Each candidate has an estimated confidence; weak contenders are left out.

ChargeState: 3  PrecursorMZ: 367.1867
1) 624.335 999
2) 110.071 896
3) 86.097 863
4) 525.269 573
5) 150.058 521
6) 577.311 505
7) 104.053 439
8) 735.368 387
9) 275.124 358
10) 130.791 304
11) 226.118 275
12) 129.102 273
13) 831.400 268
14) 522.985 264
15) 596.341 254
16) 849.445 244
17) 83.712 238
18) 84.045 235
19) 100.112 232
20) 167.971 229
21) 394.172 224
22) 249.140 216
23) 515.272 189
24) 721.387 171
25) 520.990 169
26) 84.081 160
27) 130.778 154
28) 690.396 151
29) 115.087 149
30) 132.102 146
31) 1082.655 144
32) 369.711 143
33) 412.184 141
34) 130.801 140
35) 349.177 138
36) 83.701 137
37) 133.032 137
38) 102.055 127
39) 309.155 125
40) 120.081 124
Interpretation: HHIHVPQTM
ID confidence: 95%
Calculated mass: 1098.5393 Da | Precursor mass error: -0.9 ppm | Bonds covered: 6 of 8 | Protein match: E3 ubiquitin-protein ligase Arkadia (RNF111, Q6ZNA4)
Peak assignments:
1) 624.335 999 = b(5)
2) 110.071 896 = Imm-H
3) 86.097 863 = Imm-L/I
4) 525.269 573 = b(4)
5) 150.058 521 = y(1)
6) 577.311 505 = ?
7) 104.053 439 = Imm-M
8) 735.368 387 = ?
9) 275.124 358 = b(2)
10) 130.791 304 = ?
11) 226.118 275 = internal PQ
12) 129.102 273 = ?
13) 831.400 268 = ?
14) 522.985 264 = ?
15) 596.341 254 = a(5)
16) 849.445 244 = b(7)
17) 83.712 238 = ?
18) 84.045 235 = Imm-Q-NH3
19) 100.112 232 = ?
20) 167.971 229 = ?
21) 394.172 224 = ?
22) 249.140 216 = ?
23) 515.272 189 = ?
24) 721.387 171 = b(6)
25) 520.990 169 = ?
26) 84.081 160 = ?
27) 130.778 154 = ?
28) 690.396 151 = ?
29) 115.087 149 = ?
30) 132.102 146 = ?
31) 1082.655 144 = ?
32) 369.711 143 = ?
33) 412.184 141 = ?
34) 130.801 140 = ?
35) 349.177 138 = ?
36) 83.701 137 = ?
37) 133.032 137 = ?
38) 102.055 127 = ?
39) 309.155 125 = ?
40) 120.081 124 = ?

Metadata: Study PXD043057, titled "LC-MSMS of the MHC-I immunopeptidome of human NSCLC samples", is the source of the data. This sample is of Homo sapiens origin. The sample: material: lung tumor tissue; clinical group: non-small cell lung carcinoma; extract: MHC class I immunoprecipitation (W6/32), eluted peptides. Proteolytic digestion was not part of the sample preparation. Instrument: orbitrap.